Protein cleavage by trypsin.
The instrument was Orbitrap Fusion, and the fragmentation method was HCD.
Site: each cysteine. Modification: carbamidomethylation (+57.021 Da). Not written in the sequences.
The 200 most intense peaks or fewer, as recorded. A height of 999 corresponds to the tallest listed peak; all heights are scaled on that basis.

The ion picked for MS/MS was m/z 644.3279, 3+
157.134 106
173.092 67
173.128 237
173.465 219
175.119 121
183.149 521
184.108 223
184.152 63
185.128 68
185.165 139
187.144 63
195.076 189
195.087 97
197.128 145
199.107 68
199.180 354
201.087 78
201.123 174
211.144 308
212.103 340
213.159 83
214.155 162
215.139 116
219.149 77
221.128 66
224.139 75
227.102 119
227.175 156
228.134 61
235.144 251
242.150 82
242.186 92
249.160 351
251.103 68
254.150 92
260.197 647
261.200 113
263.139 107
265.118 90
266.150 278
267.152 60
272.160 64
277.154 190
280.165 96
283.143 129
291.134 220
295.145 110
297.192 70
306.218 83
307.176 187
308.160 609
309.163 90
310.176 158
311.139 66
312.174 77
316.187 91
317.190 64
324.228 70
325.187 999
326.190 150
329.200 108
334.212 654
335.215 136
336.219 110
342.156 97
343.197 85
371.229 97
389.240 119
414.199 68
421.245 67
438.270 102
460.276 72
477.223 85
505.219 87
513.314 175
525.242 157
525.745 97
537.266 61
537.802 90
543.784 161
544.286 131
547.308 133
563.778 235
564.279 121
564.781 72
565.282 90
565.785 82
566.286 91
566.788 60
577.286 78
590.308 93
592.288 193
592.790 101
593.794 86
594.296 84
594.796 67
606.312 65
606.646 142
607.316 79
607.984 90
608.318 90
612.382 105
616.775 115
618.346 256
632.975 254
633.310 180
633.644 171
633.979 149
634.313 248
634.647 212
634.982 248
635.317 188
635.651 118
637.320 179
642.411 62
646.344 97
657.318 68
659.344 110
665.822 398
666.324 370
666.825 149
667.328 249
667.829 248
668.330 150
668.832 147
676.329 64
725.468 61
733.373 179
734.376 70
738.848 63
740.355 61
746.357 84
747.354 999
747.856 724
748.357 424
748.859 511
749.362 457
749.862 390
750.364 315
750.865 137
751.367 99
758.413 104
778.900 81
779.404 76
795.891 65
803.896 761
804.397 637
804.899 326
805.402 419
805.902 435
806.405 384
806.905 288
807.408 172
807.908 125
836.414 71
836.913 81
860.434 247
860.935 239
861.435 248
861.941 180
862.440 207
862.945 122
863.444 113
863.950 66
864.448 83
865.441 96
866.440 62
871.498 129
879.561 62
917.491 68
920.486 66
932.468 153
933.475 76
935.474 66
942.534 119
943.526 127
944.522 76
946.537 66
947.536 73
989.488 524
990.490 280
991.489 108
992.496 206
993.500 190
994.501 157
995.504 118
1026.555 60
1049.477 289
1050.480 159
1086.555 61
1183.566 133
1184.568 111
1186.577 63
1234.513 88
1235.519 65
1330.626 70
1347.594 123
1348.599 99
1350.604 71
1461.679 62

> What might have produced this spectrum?
1. NPIIYFGHGAQDASAELK [firm, 99%]

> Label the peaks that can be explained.
747.354 is y14++, 325.187 is b3, 803.896 is y15++, 747.856 is y14++ 13C, 260.197 is y2, 804.397 is y15++ 13C, 308.160 is b3-NH3, 989.488 is y10, 183.149 is internal-PI-CO, 748.859 is y14++ 13C3, 748.357 is y14++ 13C2, 805.402 is y15++ 13C3, 665.822 is y13++, 666.324 is y13++ 13C, 199.180 is internal-II-CO, 249.160 is internal-IY-CO, 212.103 is b2, 804.899 is y15++ 13C2, 211.144 is internal-PI, 990.490 is y10 13C, 618.346 is y6, 861.435 is y16++ 13C2, 860.434 is y16++, 860.935 is y16++ 13C, 563.778 is y11++, 184.108 is a2, 592.288 is y12++, 277.154 is internal-IY, 195.076 is b2-NH3, 307.176 is b3-H2O, 861.941 is y16++ 13C3, 733.373 is y7, 227.175 is internal-II, 932.468 is y9, 326.190 is b3 13C, 666.825 is y13++ 13C2, 1183.566 is y12, 547.308 is y5, 283.143 is internal-YF-CO, 564.279 is y11++ 13C, 389.240 is y3, 261.200 is y2 13C, 1184.568 is y12 13C, 991.489 is y10 13C2, 438.270 is b4, 592.790 is y12++ 13C, 195.087 is internal-GH, 371.229 is y3-H2O, 342.156 is internal-FGH, 242.186 is y2-H2O, 309.163 is b3-NH3 13C, 565.282 is y11++ 13C3, 505.219 is internal-YFGH, 201.087 is internal-AE, 933.475 is y9 13C, 460.276 is y4, 564.781 is y11++ 13C2, 734.376 is y7 13C, 324.228 is internal-PII, 297.192 is a3, 1330.626 is y13, 657.318 is b12++, 173.092 is internal-AE-CO, 421.245 is b4-NH3, 311.139 is internal-YF, 606.312 is y17+++, 184.152 is internal-PI-CO 13C, 738.848 is y14-NH3++
Another precursor seems to contribute: FNDADLVGAPLR/2 at m/z 644.34, with 175.119 is y1, 513.314 is y5, 612.382 is y6, 725.468 is y7, 1026.555 is y10